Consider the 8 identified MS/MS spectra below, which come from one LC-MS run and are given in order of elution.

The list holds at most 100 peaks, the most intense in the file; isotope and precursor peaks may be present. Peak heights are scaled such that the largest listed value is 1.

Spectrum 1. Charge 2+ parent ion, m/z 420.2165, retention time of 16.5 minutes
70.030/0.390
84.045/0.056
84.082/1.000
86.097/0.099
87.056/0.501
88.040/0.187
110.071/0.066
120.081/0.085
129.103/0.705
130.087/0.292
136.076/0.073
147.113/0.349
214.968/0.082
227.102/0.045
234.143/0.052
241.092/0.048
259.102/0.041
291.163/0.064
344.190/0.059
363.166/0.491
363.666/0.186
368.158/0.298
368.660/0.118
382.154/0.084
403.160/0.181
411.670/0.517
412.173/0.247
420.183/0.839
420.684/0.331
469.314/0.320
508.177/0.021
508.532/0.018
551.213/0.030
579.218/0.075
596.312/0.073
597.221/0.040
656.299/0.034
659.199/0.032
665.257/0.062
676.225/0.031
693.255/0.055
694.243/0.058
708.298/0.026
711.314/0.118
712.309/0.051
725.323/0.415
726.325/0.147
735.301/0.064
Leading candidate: KDSAFGSK, 90%
Molecular formula: C36H58N10O13 | Monoisotopic mass: 838.4185 Da | Precursor error: -0.0 ppm | Organism: Mus musculus
Assigned peaks:
- 84.08: imm(K-NH3)
- 88.04: imm(D)
- 120.08: imm(F)
- 129.10: y1-H2O
- 130.09: y1-NH3
- 147.11: y1
- 227.10: b2-NH3
- 234.14: y2
- 291.16: y3
- 596.31: y6

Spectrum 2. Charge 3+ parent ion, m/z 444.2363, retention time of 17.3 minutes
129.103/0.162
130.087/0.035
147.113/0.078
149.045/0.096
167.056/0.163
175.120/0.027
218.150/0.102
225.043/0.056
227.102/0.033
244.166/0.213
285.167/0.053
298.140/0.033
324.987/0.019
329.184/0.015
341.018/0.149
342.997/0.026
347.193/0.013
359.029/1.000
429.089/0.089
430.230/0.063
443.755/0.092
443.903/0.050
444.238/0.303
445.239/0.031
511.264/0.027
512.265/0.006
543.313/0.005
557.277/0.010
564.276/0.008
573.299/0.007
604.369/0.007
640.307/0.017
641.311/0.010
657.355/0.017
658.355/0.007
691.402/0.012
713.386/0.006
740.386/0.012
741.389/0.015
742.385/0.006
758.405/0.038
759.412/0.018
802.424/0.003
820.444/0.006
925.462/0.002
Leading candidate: RQPEESESKLK, 90%
Molecular formula: C55H95N17O21 | Monoisotopic mass: 1329.6888 Da | Precursor error: -1.3 ppm | Organism: Mus musculus
Assigned peaks:
- 129.10: y1-H2O
- 130.09: y1-NH3
- 147.11: y1
- 285.17: b2
- 444.24: precursor 3+
- 511.26: b4
- 512.27: b4 iso1
- 604.37: y5
- 640.31: b5
- 641.31: b5 iso1
- 691.40: y6
- 820.44: y7

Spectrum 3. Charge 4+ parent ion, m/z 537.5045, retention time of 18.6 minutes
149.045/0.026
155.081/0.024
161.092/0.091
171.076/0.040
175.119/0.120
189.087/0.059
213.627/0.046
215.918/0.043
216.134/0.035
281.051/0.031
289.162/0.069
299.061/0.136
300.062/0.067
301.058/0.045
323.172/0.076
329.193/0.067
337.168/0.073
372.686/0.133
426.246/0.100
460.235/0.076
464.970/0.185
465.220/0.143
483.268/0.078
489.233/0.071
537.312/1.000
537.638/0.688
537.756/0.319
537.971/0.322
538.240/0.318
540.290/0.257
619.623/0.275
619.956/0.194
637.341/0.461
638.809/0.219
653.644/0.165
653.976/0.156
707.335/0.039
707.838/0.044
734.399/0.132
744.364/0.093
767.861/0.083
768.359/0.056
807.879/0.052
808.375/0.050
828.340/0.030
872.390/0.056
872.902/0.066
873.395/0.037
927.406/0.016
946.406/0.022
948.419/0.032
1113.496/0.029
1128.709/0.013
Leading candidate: STSKENSHLDEDRTEAATR, 90%
Molecular formula: C84H139N29O37 | Monoisotopic mass: 2145.9887 Da | Precursor error: +0.1 ppm | Organism: Mus musculus
Assigned peaks:
- 161.09: a2
- 171.08: b2-H2O
- 175.12: y1
- 189.09: b2
- 329.19: y3-H2O
- 460.24: y8 2+
- 638.81: y11 2+
- 653.64: y17 3+
- 653.98: y17 3+ iso1
- 707.34: y12 2+
- 707.84: y12 2+ iso1
- 807.88: y14 2+
- 808.38: y14 2+ iso1
- 872.39: y15 2+
- 927.41: b17-H2O 2+

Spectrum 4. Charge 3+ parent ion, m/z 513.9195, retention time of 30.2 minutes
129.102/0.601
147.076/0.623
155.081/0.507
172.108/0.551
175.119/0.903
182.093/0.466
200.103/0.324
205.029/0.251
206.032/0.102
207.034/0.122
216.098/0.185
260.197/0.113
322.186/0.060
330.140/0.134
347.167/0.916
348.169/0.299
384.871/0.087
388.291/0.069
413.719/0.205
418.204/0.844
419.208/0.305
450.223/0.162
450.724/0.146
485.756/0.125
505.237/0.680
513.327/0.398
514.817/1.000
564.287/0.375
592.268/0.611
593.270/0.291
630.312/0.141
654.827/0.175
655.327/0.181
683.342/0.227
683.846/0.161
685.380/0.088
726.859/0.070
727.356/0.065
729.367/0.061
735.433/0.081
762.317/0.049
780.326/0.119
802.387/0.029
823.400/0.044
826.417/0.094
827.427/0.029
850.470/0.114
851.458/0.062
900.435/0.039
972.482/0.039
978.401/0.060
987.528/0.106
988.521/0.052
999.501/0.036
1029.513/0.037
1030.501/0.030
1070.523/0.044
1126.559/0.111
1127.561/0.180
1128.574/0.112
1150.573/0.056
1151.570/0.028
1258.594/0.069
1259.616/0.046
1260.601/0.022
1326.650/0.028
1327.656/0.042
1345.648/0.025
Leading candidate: SSSQYHDFAEKLK, 90%
Molecular formula: C68H102N18O23 | Monoisotopic mass: 1538.7365 Da | Precursor error: +0.1 ppm | Organism: Mus musculus
Assigned peaks:
- 129.10: y1-H2O
- 147.08: a2
- 260.20: y2
- 388.29: y3
- 485.76: y8-NH3 2+
- 683.34: y11 2+
- 683.85: y11 2+ iso1
- 726.86: y12 2+
- 727.36: y12 2+ iso1
- 735.43: y6
- 850.47: y7
- 987.53: y8
- 1150.57: y9
- 1151.57: y9 iso1

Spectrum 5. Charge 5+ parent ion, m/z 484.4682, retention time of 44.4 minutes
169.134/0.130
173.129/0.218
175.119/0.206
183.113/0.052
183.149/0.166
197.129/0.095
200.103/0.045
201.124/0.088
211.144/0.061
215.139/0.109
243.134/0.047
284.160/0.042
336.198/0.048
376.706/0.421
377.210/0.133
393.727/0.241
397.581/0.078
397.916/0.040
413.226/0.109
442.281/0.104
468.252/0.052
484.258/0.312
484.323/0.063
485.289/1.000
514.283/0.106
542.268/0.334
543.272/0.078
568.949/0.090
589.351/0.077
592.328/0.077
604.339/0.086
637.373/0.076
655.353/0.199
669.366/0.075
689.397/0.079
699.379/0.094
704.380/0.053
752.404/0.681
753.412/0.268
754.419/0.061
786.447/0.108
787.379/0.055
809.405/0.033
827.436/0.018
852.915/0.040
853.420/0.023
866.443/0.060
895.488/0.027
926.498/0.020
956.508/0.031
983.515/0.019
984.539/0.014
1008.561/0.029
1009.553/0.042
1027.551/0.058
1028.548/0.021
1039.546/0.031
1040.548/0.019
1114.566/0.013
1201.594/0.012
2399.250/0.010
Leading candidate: GVAGLRDGKEVTPVSSIPIETHR, 90%
Molecular formula: C104H176N32O34 | Monoisotopic mass: 2417.3027 Da | Precursor error: +0.8 ppm
Assigned peaks:
- 169.13: int PV-CO
- 173.13: int VT-CO
- 175.12: y1
- 183.11: int VT-H2O
- 183.15: int IP-CO
- 197.13: int PV
- 201.12: int VT
- 211.14: int IP
- 215.14: int IE-CO
- 243.13: int IE
- 284.16: int PVS
- 376.71: y6 2+
- 377.21: y6 2+ iso1
- 413.23: y3
- 468.25: y8-NH3 2+
- 542.27: y4
- 543.27: y4 iso1
- 592.33: b12 2+
- 655.35: y5
- 669.37: b7
- 752.40: y6
- 753.41: y6 iso1
- 754.42: y6 iso2
- 1039.55: y9
- 1040.55: y9 iso1

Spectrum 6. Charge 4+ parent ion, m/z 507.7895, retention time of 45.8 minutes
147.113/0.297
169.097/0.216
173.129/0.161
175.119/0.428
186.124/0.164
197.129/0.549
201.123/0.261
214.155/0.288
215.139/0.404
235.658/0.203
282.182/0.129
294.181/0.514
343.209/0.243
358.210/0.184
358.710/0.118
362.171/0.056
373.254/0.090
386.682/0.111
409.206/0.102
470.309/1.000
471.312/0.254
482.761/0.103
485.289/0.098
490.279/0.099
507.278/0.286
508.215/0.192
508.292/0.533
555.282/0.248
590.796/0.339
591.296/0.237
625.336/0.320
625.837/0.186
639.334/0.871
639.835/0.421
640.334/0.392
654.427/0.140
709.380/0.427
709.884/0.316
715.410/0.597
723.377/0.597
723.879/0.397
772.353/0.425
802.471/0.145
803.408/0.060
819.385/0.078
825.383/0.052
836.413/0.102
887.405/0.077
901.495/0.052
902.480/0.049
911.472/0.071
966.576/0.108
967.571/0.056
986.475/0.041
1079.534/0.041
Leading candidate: REAEPAAREVPAPALPVVR, 90%
Molecular formula: C89H150N28O26 | Monoisotopic mass: 2027.1276 Da | Precursor error: +0.6 ppm | Organism: Mus musculus
Assigned peaks:
- 175.12: y1
- 235.66: y4 2+
- 282.18: int PAL
- 373.25: y3
- 470.31: y4
- 471.31: y4 iso1
- 555.28: b10 2+
- 639.33: b12 2+
- 639.84: b12 2+ iso1
- 640.33: b12 2+ iso2
- 654.43: y6
- 723.38: b14 2+
- 723.88: b14 2+ iso1

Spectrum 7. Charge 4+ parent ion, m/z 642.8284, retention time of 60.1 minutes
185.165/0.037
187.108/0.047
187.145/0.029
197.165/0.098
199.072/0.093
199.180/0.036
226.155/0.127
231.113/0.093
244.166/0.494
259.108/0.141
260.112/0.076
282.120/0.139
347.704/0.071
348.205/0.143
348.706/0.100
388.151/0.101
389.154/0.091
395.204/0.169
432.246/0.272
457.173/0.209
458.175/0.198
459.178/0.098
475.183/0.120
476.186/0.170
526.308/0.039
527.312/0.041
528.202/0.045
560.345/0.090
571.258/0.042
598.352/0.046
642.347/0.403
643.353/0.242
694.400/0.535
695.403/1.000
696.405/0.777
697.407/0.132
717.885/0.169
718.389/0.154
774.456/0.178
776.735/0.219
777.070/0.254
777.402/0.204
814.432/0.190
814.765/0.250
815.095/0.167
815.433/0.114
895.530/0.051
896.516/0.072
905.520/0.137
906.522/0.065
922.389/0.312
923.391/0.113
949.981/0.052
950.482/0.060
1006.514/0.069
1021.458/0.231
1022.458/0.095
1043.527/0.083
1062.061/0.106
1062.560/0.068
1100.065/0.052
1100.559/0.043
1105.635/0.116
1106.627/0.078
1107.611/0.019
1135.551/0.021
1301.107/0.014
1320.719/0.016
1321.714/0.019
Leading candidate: GSHLPEADDVINSQSLMTLKPTSK, 90%
Molecular formula: C109H182N30O39S | Monoisotopic mass: 2567.2901 Da | Precursor error: -2.2 ppm | Organism: Mus musculus
Assigned peaks:
- 282.12: b3
- 348.21: int HLP
- 395.20: b4
- 432.25: y4
- 560.35: y5
- 717.89: y13 2+
- 718.39: y13 2+ iso1
- 905.52: y8
- 906.52: y8 iso1
- 922.39: b9
- 923.39: b9 iso1
- 1021.46: b10
- 1022.46: b10 iso1
- 1105.64: y10
- 1320.72: y12
- 1321.71: y12 iso1

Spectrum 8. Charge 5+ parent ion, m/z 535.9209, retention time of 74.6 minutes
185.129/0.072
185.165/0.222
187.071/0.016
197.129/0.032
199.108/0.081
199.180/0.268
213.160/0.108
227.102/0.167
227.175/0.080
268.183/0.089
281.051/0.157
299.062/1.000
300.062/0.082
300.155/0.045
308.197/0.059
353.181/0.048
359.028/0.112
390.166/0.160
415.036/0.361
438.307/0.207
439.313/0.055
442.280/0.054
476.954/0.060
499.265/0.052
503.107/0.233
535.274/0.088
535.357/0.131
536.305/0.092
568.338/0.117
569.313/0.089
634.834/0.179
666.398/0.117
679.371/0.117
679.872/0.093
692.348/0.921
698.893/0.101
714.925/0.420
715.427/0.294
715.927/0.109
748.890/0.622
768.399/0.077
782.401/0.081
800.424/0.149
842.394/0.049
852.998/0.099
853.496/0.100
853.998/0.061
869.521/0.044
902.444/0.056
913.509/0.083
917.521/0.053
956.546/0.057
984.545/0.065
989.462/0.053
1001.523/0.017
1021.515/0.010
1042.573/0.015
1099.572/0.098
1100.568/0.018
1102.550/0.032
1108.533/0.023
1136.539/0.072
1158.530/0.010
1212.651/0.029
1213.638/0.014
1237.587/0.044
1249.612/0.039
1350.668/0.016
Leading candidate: KVPIPPIPEYLPPVNLIHRDVLR, 90%
Molecular formula: C127H207N33O30 | Monoisotopic mass: 2674.5687 Da | Precursor error: -0.2 ppm | Organism: Mus musculus
Assigned peaks:
- 268.18: b5 2+
- 308.20: b3-NH3
- 438.31: b4
- 439.31: b4 iso1
- 476.95: y12 3+
- 568.34: y9 2+
- 666.40: y11 2+
- 714.93: y12 2+
- 715.43: y12 2+ iso1
- 715.93: y12 2+ iso2
- 853.00: y14 2+
- 853.50: y14 2+ iso1
- 854.00: y14 2+ iso2
- 917.52: y15 2+

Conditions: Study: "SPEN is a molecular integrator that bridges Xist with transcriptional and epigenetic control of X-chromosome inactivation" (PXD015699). The sample under study is from Mus musculus. Sample details: material: nuclear extract; extract: GFP-trap immunoprecipitate. Protease for the digest: trypsin. Measured on Q Exactive HF-X (HCD).